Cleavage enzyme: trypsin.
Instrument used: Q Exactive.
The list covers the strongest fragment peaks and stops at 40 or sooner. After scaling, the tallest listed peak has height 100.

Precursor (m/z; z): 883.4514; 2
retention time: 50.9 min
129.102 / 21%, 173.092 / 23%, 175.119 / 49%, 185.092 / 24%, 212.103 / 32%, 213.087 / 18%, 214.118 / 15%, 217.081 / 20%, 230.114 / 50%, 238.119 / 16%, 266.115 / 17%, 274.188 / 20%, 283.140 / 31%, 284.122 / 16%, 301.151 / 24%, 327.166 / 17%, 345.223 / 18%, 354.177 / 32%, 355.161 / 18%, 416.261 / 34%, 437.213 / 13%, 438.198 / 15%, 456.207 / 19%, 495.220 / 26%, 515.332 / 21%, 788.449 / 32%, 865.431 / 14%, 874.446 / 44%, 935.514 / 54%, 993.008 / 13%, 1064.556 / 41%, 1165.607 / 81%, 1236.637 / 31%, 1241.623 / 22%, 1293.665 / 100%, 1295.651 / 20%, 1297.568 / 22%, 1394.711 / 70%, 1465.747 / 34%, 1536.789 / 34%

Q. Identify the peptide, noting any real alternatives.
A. {"QTAATGATEFC[Carbamidomethyl]IVAAVR": "99%"}

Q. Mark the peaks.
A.
- y12, 1293.665
- y10, 1165.607
- y13, 1394.711
- y8, 935.514
- b2, 230.114
- y1, 175.119
- parent-18^2, 874.446
- y9, 1064.556
- y14, 1465.747
- y4, 416.261
- y15, 1536.789
- y7, 788.449
- b2-18, 212.103
- b4-18, 354.177
- y11, 1236.637
- b3-18, 283.140
- b3, 301.151
- int(TA), 173.092
- y5, 515.332
- y2, 274.188
- b5-17, 456.207
- y3, 345.223
- b4-17, 355.161
- b2-17, 213.087
- b3-17, 284.122

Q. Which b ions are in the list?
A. b2 and b3.

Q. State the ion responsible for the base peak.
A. The ion y12 gives the peak at m/z 1293.665; it corresponds to the last 12 residues (GATEFCIVAAVR), charge 1+.

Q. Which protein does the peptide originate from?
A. Biotin synthase (bioB, Q0RD46), residues 121 to 137.

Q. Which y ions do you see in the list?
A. y1, y2, y3, y4, y5, y7, y8, y9, y10, y11, y12, y13, y14 and y15.